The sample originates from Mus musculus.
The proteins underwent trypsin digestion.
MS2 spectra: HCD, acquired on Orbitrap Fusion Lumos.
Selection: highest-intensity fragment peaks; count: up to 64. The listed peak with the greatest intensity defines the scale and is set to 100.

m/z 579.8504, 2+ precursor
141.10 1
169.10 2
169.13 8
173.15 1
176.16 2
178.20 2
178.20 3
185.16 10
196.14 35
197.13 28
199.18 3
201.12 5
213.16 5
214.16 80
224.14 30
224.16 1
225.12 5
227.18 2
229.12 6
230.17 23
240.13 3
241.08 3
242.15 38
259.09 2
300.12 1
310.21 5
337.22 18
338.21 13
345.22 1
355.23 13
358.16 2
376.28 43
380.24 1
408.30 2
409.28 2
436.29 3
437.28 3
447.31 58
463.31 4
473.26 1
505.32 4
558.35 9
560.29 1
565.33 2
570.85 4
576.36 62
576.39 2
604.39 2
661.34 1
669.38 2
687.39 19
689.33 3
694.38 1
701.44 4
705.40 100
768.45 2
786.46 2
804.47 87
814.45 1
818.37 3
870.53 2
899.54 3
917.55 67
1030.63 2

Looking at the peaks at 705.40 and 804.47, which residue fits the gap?
The peaks are 99.07 apart, matching valine (V) with residue mass 99.07.

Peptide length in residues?
The peptide has 8 residues.

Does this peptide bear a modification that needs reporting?
Modified: yes (a TMT 6/10/11-plex tag on K8).

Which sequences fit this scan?
QIIVEEAK(tmt)
Match confidence: firm
Other possibilities: -

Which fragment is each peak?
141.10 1 ?
169.10 2 ?
169.13 8 ?
173.15 1 ?
176.16 2 ?
178.20 2 ?
178.20 3 ?
185.16 10 internal IV-CO
196.14 35 ?
197.13 28 ?
199.18 3 internal II-CO
201.12 5 internal VE-CO
213.16 5 internal IV
214.16 80 a2+
224.14 30 b2-H2O+
224.16 1 ?
225.12 5 b2-NH3+
227.18 2 internal II
229.12 6 internal VE
230.17 23 whole tag
240.13 3 ?
241.08 3 internal EE-H2O
242.15 38 b2+
259.09 2 internal EE
300.12 1 ?
310.21 5 ?
337.22 18 b3-H2O+
338.21 13 b3-NH3+
345.22 1 ?
355.23 13 b3+
358.16 2 internal VEE
376.28 43 y1+
380.24 1 ?
408.30 2 ?
409.28 2 ?
436.29 3 b4-H2O+
437.28 3 b4-NH3+
447.31 58 y2+
463.31 4 ?
473.26 1 ?
505.32 4 ?
558.35 9 y3-H2O+
560.29 1 ?
565.33 2 b5-H2O+
570.85 4 precursor-H2O++
576.36 62 y3+
576.39 2 ?
604.39 2 ?
661.34 1 ?
669.38 2 ?
687.39 19 y4-H2O+
689.33 3 ?
694.38 1 b6-H2O+
701.44 4 ?
705.40 100 y4+
768.45 2 ?
786.46 2 y5-H2O+
804.47 87 y5+
814.45 1 ?
818.37 3 ?
870.53 2 ?
899.54 3 y6-H2O+
917.55 67 y6+
1030.63 2 y7+

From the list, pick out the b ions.
b2 and b3.